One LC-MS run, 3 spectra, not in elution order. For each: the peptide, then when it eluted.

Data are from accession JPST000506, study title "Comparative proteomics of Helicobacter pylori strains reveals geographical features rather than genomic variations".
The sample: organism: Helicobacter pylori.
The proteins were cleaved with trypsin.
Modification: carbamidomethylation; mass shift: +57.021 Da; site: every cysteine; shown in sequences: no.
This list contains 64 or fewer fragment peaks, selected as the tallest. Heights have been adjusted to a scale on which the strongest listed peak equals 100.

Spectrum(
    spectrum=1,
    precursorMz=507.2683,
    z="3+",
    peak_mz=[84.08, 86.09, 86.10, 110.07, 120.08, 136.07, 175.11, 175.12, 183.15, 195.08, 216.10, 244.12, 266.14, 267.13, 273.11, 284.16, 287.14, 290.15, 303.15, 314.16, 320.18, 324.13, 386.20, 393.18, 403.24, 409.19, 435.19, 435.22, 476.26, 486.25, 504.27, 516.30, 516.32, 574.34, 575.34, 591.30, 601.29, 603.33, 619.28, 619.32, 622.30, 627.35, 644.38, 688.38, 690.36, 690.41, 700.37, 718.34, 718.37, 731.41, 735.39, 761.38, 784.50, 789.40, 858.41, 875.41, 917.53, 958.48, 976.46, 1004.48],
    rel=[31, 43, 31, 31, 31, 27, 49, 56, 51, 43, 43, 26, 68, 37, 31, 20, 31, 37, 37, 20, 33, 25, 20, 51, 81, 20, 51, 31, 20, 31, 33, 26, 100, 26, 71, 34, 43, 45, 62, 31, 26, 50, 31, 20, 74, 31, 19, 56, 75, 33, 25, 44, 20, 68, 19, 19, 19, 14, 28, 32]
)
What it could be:
* DYRPSVASQILDR	very strong, 99%
Assignments:
m/z 86.10: immonium L/I
m/z 136.07: immonium Y
m/z 175.12: y1
m/z 284.16: int. PSV
m/z 287.14: int. ASQ
m/z 290.15: y2
m/z 386.20: y3-17
m/z 403.24: y3
m/z 435.19: b3
m/z 504.27: int. YRPS
m/z 516.32: y4
m/z 601.29: b5-18
m/z 619.28: b5
m/z 627.35: y5-17
m/z 644.38: y5
m/z 690.36: a6
m/z 700.37: b6-18
m/z 718.34: b6
m/z 731.41: y6
m/z 789.40: b7
m/z 858.41: b8-18
m/z 1004.48: b9
Recorded at 36.8 min

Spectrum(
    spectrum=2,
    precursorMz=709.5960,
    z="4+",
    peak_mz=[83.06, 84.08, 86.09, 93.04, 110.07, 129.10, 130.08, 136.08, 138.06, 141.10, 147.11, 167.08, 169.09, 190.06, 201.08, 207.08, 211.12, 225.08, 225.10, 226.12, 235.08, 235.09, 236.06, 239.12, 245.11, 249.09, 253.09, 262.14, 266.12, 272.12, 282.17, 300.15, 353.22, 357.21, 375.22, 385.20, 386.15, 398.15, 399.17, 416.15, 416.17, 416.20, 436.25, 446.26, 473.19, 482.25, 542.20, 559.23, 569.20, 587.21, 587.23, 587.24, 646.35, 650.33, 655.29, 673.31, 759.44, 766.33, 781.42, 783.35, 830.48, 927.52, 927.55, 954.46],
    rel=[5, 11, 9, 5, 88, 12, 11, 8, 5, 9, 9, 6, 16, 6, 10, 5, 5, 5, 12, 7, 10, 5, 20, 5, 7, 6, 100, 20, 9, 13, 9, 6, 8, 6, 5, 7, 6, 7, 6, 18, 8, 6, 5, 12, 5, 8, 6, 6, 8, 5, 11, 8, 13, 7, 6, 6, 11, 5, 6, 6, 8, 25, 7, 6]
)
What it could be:
* DHYGNPSSLHQFGTETHPAIAEALDK	very strong, 99%
Assignments:
m/z 86.09: immonium L/I
m/z 130.08: y1-17
m/z 136.08: immonium Y
m/z 147.11: y1
m/z 211.12: int. TH-28
m/z 225.10: a2
m/z 235.08: b2-18
m/z 239.12: int. TH
m/z 245.11: y2-17
m/z 253.09: b2
m/z 262.14: y2
m/z 272.12: int. PSS
m/z 300.15: int. ALD
m/z 353.22: int. PAIA
m/z 357.21: y3-18
m/z 375.22: y3
m/z 385.20: int. PSSL
m/z 386.15: b7^2
m/z 398.15: b3-18
m/z 416.15: b3
m/z 446.26: y4
m/z 473.19: b4
m/z 559.23: a5
m/z 569.20: b5-18
m/z 587.23: b5
m/z 646.35: y6
m/z 650.33: int. PSSLHQ
m/z 759.44: y7
m/z 830.48: y8
m/z 927.52: y9
Recorded at 36.8 min

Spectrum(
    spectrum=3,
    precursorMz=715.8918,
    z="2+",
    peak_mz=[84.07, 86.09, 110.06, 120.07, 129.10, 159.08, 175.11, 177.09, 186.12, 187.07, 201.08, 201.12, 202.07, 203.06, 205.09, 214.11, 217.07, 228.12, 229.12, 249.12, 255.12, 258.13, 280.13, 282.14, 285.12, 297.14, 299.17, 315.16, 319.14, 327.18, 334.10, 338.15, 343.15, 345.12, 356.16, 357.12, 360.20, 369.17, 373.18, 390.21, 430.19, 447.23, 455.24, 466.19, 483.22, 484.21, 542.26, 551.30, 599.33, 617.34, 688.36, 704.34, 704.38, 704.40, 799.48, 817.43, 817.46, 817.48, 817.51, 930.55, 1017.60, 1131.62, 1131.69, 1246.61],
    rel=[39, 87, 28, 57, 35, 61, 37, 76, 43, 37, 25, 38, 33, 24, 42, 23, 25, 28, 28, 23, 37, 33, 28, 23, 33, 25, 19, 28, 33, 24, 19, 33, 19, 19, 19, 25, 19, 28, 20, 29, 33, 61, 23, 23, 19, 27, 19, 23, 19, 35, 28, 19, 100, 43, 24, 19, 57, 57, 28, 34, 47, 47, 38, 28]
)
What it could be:
* DALNSLISGISNAR	very strong, 99%
Assignments:
m/z 159.08: a2
m/z 187.07: b2
m/z 282.14: b3-18
m/z 299.17: int. ALN
m/z 315.16: int. LNS
m/z 360.20: y3
m/z 430.19: y4-17
m/z 447.23: y4
m/z 483.22: b5-18
m/z 484.21: b5-17
m/z 599.33: y6-18
m/z 617.34: y6
m/z 704.38: y7
m/z 799.48: y8-18
m/z 817.46: y8
m/z 930.55: y9
m/z 1017.60: y10
m/z 1131.62: y11
Recorded at 54.6 min